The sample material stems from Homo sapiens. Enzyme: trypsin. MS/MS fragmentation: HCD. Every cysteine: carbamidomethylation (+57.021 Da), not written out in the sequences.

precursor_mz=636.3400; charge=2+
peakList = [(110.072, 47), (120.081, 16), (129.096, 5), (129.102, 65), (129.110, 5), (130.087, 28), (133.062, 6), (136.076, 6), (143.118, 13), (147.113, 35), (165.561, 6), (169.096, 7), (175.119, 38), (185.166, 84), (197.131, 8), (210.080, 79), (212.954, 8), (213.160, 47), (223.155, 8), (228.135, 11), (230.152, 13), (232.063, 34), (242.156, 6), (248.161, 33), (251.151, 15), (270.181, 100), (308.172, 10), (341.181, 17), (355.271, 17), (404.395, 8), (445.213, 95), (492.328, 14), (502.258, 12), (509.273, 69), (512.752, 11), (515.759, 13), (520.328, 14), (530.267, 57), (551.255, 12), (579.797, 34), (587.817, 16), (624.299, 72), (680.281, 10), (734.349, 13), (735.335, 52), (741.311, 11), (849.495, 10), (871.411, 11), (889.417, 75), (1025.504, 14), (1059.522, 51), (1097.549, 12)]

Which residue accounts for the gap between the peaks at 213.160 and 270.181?
The distance between the peaks is 57.021, which fits the residue mass of glycine (G), 57.021.

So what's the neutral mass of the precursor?
1270.665 Da; that is (m/z − 1.00728) times 2.

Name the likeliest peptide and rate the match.
LVGIHQN[Deamidated]GGFTK (confidence 99%)

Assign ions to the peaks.
270.18 = b3 | 445.21 = y8++ | 185.17 = a2 | 889.42 = y8 | 624.30 = y6 | 509.27 = y5 | 129.10 = y1-H2O | 530.27 = y10++ | 735.34 = y7-NH3 | 1059.52 = y10 | 110.07 = H immonium | 213.16 = b2 | 147.11 = y1 | 579.80 = y11++ | 248.16 = y2 | 130.09 = y1-NH3 | 120.08 = F immonium | 251.15 = int. IH | 520.33 = b5 | 492.33 = a5 | 734.35 = y7-H2O | 230.15 = y2-H2O | 871.41 = y8-H2O | 308.17 = int. GIH | 223.16 = int. IH-CO

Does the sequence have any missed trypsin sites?
None were missed.

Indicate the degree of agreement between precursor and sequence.
Theoretical m/z 636.3408; mass error -1.2 ppm.